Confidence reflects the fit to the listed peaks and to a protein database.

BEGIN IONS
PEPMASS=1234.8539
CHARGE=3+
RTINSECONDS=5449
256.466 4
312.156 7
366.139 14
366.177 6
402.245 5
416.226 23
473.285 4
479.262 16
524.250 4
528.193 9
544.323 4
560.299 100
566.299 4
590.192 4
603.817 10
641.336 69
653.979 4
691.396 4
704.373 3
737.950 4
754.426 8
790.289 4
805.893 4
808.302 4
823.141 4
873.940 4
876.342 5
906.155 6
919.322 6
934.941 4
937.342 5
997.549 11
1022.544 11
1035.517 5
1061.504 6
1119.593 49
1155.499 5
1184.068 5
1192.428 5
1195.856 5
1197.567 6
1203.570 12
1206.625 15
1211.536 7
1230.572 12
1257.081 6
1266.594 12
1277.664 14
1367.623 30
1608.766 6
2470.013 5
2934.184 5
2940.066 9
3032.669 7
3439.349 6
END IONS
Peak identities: 416.226 (y4); 641.336 (y6); 754.426 (y7); 1022.544 (y10); 1119.593 (y11); 560.299 (y11^2); 1206.625 (y12); 603.817 (y12^2); 1277.664 (y13); 873.940 (y18^2); 1211.536 (y24^2); 590.192 (b5); 808.302 (b7); 937.342 (b8); 790.289 (b7-18); 919.322 (b8-18); 1192.428 (b11-18); 312.156 (int PVD); 366.177 (int PPGN); 479.262 (int PPGNI)
Proposed sequence: TEDEDFAEGSEAGYSSS(+79.97)NPVDSAASPPGNIPQPSGR, 20% or TEDEDFAEGSEAGYS(+79.97)SSNPVDSAASPPGNIPQPSGR, 20% or TEDEDFAEGSEAGYSS(+79.97)SNPVDSAASPPGNIPQPSGR, 20% or TEDEDFAEGSEAGY(+79.97)SSSNPVDSAASPPGNIPQPSGR, 15%
Precursor neutral mass: 3701.540 Da

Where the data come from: The material is from Arabidopsis thaliana. Phosphopeptides enriched by HAMMOC (hydroxy acid-modified metal oxide chromatography); label-free quantification by data-dependent acquisition on a Q Exactive. Recorded for this sample: strain: Col-0; genotype: wild type; material: root; treatment: abscisic acid (ABA); dose: 50 µM; time: 0 min; extract: phosphopeptide enrichment (HAMMOC). For digestion, trypsin was used. Fragmentation was carried out by HCD, with Q Exactive as the instrument.